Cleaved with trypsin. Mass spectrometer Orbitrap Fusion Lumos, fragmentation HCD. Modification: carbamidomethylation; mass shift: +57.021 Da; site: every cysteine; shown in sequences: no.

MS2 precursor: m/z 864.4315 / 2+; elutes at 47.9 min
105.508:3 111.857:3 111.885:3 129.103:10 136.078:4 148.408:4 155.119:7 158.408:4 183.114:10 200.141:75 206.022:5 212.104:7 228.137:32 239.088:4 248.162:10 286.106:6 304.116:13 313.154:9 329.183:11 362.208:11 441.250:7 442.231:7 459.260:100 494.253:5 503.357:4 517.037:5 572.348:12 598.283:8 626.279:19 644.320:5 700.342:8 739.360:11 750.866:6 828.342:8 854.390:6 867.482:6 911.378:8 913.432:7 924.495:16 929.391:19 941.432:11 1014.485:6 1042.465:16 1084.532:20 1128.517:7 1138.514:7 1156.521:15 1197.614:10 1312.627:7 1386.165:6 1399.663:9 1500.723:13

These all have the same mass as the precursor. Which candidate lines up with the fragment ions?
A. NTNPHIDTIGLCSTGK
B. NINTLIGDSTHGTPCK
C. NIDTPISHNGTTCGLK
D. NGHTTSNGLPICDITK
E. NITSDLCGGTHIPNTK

Option E. Ion types: b and y; matched: 0 for A, 3 for B, 3 for C, 1 for D and 17 for E.

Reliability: confident
What each peak is:
* 248.162 = y2
* 362.208 = y3
* 459.260 = y4
* 572.348 = y5
* 867.482 = y8
* 924.495 = y9
* 1084.532 = y10
* 1197.614 = y11
* 1312.627 = y12
* 1399.663 = y13
* 700.342 = y13++
* 1500.723 = y14
* 750.866 = y14++
* 228.137 = b2
* 329.183 = b3
* 644.320 = b6
* 1156.521 = b11
* 129.103 = y1-H2O
* 441.250 = y4-H2O
* 442.231 = y4-NH3
* 1138.514 = b11-H2O
* 200.141 = a2
* 1128.517 = a11
* 212.104 = int PN
* 286.106 = int TSD-H2O
* 304.116 = int TSD
* 313.154 = int PNT